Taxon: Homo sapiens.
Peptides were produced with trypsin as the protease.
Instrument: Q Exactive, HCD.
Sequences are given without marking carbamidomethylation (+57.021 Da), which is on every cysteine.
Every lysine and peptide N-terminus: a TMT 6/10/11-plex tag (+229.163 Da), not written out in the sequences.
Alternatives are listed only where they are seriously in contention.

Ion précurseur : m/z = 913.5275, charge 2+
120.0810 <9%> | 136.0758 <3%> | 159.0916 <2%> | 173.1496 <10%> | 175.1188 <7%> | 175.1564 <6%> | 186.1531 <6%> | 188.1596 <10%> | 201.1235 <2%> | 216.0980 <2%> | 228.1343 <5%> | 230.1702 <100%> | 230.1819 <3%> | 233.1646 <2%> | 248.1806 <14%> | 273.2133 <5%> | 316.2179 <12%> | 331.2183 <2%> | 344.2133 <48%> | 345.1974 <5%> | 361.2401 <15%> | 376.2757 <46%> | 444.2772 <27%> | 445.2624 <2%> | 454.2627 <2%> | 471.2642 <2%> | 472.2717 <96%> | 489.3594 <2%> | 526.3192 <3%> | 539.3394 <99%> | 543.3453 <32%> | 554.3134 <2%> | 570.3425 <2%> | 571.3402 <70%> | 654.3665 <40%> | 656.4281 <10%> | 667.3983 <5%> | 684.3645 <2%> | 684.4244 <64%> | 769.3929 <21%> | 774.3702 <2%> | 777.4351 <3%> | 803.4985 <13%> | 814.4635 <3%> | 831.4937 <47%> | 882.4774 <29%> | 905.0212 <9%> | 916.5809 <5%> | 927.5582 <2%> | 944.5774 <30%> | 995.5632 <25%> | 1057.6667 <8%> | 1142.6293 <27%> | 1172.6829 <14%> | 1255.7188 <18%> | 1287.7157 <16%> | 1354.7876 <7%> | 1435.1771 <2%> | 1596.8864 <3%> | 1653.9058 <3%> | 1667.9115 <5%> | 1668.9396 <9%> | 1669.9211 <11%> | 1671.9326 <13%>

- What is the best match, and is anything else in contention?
    NQVLFLLDDYK [99%]

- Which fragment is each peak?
  tag ion at 230.17 | y2 at 539.34 | b2 at 472.27 | b3 at 571.34 | b4 at 684.42 | b1 at 344.21 | b5 at 831.49 | y1 at 376.28 | y3 at 654.37 | a3 at 543.35 | b6 at 944.58 | y5 at 882.48 | a2 at 444.28 | y7 at 1142.63 | y6 at 995.56 | y4 at 769.39 | y8 at 1255.72 | b9 at 1287.72 | b8 at 1172.68 | a5 at 803.50 | a1 at 316.22 | a4 at 656.43 | imm F at 120.08 | p-NH3^2 at 905.02 | b7 at 1057.67 | y9 at 1354.79 | b4-NH3 at 667.40 | a6 at 916.58 | internal QV at 228.13 | imm Y at 136.08 | b5-NH3 at 814.46 | b3-NH3 at 554.31 | b6-NH3 at 927.56 | b2-H2O at 454.26

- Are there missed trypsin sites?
  It has none.

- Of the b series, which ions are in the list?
  b1, b2, b3, b4, b5, b6, b7, b8 and b9.